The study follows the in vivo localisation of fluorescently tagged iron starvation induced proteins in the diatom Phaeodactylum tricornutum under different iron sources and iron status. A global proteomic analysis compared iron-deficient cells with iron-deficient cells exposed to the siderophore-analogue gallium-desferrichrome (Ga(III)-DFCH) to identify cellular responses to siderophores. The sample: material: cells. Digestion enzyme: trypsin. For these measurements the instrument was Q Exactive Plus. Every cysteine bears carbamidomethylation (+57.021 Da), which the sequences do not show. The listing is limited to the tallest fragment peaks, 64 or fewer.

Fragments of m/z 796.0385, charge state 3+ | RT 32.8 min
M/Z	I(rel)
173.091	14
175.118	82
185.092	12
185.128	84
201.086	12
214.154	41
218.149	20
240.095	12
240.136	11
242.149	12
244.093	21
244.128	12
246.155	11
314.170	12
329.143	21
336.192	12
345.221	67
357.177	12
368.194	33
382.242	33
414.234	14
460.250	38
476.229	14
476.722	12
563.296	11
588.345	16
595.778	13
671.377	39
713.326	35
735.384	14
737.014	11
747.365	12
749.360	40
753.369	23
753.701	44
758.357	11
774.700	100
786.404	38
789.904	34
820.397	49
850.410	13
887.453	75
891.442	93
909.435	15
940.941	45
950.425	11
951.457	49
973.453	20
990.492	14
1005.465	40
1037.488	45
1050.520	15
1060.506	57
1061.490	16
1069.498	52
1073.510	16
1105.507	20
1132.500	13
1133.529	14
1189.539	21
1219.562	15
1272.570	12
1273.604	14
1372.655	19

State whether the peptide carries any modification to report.
Modified: yes (oxidation on M11 and oxidation on M15).

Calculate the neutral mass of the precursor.
2385.094 Da, obtained as 3 × (m/z − 1.00728).

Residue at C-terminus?
That is arginine (R).

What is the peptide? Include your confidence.
LAEQAERFDEM[Oxidation]VTDM[Oxidation]KDVAR (confidence 99%)

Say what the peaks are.
175.118 = y1+, 246.155 = y2+, 345.221 = y3+, 460.250 = y4+, 588.345 = y5+, 735.384 = y6+, 368.194 = y6++, 850.410 = y7+, 951.457 = y8+, 476.229 = y8++, 1050.520 = y9+, 185.128 = b2+, 314.170 = b3+, 1060.506 = b9+, 1189.539 = b10+, 671.377 = y6-CH4SO+, 336.192 = y6-CH4SO++, 786.404 = y7-CH4SO+, 887.453 = y8-CH4SO+, 774.700 = prec-CH4SO+++, 329.143 = int. AEQ, 414.234 = int. KDVA

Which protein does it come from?
14-3-3 domain-containing protein (PTTT1_LOCUS22223, A0A8J9X2B9), residues 12 to 31.

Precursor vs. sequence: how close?
The calculated m/z equals 796.0386; accordingly, the error equals -0.2 ppm.

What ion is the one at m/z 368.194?
The annotation at m/z 368.194 is y6++, which stands for the last 6 residues (MKDVAR), charge 2+.

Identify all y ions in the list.
y1, y2, y3, y4, y5, y6, y7, y8 and y9.